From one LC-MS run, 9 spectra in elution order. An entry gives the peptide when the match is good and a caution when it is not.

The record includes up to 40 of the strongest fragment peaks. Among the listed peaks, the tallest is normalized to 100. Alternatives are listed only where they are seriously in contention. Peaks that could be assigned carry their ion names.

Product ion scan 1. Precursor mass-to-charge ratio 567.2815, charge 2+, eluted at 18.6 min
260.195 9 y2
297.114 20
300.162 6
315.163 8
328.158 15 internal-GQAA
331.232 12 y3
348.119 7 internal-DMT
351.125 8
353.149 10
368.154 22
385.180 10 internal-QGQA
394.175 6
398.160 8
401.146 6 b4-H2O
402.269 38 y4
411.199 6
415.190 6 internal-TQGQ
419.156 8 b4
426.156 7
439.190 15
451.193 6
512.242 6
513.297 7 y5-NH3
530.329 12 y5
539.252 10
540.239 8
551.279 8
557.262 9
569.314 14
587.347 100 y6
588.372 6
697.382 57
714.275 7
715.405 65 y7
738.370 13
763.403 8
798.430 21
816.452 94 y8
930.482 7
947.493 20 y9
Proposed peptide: ADMTQGQAALK (99%)
Calculated monoisotopic mass: 1132.5547 Da
Error: -5.5 ppm
Bond coverage: 8 of 10
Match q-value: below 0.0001
From protein: Complement C1q tumor necrosis factor-related protein 3-like (LOC116036426, A0A8C9XI89)

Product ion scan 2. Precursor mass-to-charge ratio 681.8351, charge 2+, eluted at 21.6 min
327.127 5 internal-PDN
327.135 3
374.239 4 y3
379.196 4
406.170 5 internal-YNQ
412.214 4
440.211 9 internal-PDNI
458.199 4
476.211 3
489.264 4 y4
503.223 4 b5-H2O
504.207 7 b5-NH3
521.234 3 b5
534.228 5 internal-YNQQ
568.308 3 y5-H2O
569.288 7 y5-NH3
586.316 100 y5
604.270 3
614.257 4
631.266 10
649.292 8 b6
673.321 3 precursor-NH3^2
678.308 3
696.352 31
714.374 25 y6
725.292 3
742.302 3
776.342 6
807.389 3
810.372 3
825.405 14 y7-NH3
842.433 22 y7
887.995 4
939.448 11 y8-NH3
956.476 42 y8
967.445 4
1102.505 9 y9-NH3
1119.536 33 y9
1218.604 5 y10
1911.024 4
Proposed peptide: GSVYNQQPDNIK (99%)
Calculated monoisotopic mass: 1361.6575 Da
Error: -1.4 ppm
Bond coverage: 8 of 11
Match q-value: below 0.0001
From protein: Complement component 5 (c5, A0A8C9XJE4)

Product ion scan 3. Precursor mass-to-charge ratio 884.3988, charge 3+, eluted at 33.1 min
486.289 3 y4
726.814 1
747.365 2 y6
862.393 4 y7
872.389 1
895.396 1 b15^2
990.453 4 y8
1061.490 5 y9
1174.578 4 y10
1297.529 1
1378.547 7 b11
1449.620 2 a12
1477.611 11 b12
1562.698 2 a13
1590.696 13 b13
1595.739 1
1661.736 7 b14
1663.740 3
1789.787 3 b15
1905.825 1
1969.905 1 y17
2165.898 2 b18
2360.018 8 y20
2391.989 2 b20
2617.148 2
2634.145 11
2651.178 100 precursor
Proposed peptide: YKNEM(ox)PHSC(cam)SQVLAQDC(cam)TPELK (90%)
Calculated monoisotopic mass: 2650.1826 Da
Error: -3.0 ppm
Bond coverage: 10 of 21
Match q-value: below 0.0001

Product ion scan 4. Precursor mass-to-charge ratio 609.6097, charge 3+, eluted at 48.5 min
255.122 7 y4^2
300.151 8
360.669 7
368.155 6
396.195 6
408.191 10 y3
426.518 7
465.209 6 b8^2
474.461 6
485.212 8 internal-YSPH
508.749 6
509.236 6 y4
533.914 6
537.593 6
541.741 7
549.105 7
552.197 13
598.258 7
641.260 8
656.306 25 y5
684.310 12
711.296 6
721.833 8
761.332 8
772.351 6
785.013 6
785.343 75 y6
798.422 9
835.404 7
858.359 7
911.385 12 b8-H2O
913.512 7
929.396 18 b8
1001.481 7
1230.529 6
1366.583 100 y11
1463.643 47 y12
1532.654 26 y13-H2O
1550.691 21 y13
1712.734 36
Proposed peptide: LYSPHDDTIEFTC(cam)TK (99%)
Calculated monoisotopic mass: 1825.8193 Da
Error: -6.6 ppm
Bond coverage: 8 of 14
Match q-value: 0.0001

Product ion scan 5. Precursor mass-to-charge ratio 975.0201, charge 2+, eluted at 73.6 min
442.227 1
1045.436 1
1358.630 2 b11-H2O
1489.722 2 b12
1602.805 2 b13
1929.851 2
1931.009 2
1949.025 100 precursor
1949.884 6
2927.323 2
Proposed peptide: RQENQDIDITYLILSK (60%)

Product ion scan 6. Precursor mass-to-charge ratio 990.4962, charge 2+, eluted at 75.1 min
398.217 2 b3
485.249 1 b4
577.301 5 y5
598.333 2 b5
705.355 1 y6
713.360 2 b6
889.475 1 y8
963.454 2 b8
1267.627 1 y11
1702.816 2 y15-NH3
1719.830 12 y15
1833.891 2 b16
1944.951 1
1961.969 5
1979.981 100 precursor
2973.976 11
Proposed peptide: FLHSLDSYQALQGLMEK (99%)
Calculated monoisotopic mass: 1978.9822 Da
Error: -2.2 ppm
Bond coverage: 10 of 16
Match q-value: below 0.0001
From protein: VWFA domain-containing protein (A0A8C9XHF1)

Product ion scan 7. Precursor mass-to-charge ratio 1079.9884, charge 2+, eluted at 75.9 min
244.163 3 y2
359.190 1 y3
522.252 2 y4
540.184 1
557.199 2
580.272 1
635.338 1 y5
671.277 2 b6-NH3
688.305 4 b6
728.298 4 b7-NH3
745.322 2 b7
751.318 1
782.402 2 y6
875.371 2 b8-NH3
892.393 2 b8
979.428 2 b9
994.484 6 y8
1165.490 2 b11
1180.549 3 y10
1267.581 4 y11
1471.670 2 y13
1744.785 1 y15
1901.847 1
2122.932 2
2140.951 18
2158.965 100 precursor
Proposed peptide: QQASC(cam)LGFSGEPDFLYDPK (99%)
Calculated monoisotopic mass: 2157.9677 Da
Error: -2.5 ppm
Bond coverage: 11 of 18
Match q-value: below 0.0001

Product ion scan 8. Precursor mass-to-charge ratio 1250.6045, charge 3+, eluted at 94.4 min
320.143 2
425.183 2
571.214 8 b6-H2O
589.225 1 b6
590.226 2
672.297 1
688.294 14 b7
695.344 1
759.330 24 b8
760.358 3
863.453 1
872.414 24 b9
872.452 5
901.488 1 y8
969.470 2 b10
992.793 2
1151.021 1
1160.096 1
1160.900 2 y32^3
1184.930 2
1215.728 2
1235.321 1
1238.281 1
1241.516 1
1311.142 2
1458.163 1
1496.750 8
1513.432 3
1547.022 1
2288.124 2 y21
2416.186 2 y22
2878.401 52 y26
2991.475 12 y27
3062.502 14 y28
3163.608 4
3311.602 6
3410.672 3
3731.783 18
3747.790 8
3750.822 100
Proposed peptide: (pyro)-QASATM(ox)VALPYTTQSNSYIHIGVDTAELELGDNLK (60%)

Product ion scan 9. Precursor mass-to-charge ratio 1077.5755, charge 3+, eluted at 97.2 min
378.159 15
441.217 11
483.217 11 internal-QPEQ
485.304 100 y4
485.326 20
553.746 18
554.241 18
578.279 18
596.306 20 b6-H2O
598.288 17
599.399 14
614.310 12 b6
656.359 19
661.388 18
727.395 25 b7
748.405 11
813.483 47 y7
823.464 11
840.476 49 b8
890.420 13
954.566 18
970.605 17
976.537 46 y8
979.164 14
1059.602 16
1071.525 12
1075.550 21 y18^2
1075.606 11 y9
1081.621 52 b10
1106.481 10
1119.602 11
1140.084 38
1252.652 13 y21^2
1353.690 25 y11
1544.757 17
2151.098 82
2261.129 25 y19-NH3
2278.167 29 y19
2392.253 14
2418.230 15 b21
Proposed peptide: AIDQSVLLLQPEQELTVDYVYSQLPLQK (90%)
Calculated monoisotopic mass: 3229.7122 Da
Error: -2.3 ppm
Bond coverage: 10 of 27
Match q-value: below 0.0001
From protein: Alpha-2-macroglobulin-like (LOC116038854, A0A8C9Y2E2)

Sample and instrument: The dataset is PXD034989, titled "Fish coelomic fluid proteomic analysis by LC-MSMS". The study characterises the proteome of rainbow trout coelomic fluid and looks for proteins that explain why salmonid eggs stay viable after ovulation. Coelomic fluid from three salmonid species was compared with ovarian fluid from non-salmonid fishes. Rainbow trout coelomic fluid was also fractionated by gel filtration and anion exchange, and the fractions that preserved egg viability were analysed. The protease used was trypsin. The mass spectrometer was timsTOF Pro.